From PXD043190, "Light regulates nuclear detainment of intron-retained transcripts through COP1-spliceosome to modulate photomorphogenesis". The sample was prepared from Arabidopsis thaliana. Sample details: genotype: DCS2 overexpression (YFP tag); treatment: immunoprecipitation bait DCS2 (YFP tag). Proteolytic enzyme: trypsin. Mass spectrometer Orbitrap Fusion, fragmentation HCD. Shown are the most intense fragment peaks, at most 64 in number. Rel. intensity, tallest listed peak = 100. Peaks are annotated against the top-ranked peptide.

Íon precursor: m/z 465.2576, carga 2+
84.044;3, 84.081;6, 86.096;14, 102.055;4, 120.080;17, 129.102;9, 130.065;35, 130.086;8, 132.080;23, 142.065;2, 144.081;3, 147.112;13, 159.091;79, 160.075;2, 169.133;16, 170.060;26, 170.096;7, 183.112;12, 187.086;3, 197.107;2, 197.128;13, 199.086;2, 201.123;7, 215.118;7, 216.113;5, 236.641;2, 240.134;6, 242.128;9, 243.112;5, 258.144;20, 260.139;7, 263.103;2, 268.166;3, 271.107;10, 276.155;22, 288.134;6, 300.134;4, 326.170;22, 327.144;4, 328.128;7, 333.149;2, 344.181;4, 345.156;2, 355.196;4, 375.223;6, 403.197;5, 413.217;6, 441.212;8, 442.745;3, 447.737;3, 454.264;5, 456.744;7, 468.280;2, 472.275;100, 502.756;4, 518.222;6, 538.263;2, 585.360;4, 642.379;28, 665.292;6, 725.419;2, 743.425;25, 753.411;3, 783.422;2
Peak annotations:
immonium E-H2O 84.044
immonium K-NH3 84.081
immonium L/I 86.096
immonium E 102.055
y1-H2O+ 129.102
y1-NH3+ 130.086
y1+ 147.112
immonium W 159.091
int(PV-CO) 169.133
int(PV) 197.128
y4++ 236.641
y2-H2O+ 258.144
a2+ 260.139
int(GIP) 268.166
y2+ 276.155
b2+ 288.134
int(PVE) 326.170
b3-H2O+ 327.144
b3+ 345.156
y3+ 375.223
y4-H2O+ 454.264
prec-NH3++ 456.744
y4+ 472.275
y5+ 585.360
y6+ 642.379
y7-H2O+ 725.419
y7+ 743.425
Sequence: WTGIPVEK
ID confidence: almost certain, 99%
Other contenders: n/a
Mods: none; Molecular formula: C44H68N10O12; Precursor mass error: -1.3 ppm; Explained intensity: 62%; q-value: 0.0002; Neutral mass: 928.501 Da; Order not fixed by the main ion series: none